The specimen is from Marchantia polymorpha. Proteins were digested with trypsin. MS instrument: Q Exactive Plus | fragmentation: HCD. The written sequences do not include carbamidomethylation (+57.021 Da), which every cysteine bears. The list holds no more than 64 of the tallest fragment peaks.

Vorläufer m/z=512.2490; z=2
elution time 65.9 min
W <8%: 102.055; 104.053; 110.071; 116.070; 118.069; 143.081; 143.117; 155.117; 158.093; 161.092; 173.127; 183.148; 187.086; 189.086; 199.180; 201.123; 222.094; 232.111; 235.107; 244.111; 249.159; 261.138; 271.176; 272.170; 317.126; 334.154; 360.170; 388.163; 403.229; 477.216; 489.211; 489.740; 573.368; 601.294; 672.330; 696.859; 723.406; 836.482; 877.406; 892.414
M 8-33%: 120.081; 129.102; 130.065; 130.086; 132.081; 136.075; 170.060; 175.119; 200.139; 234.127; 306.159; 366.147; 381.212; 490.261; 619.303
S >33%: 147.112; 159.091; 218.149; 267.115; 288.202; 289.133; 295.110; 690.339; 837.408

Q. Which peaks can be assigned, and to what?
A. 102.055: E immonium | 120.081: F immonium | 158.093: y1-NH3 | 159.091: W immonium | 175.119: y1 | 271.176: y2-NH3 | 288.202: y2 | 306.159: a2 | 334.154: b2 | 403.229: y3 | 490.261: y4 | 601.294: y5-H2O | 619.303: y5 | 672.330: y6-H2O | 690.339: y6 | 837.408: y7

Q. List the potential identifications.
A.
* WFAESDLR (prob. 99%)

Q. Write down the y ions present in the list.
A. y1, y2, y3, y4, y5, y6 and y7.

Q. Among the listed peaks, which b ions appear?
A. b2.

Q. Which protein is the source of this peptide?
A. Methyltransferase type 11 domain-containing protein (AXG93_1445s1010, A0A176VJ43), residues 273 to 280.

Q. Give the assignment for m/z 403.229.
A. m/z 403.229, ion y3, the last 3 residues (DLR), charge 1+.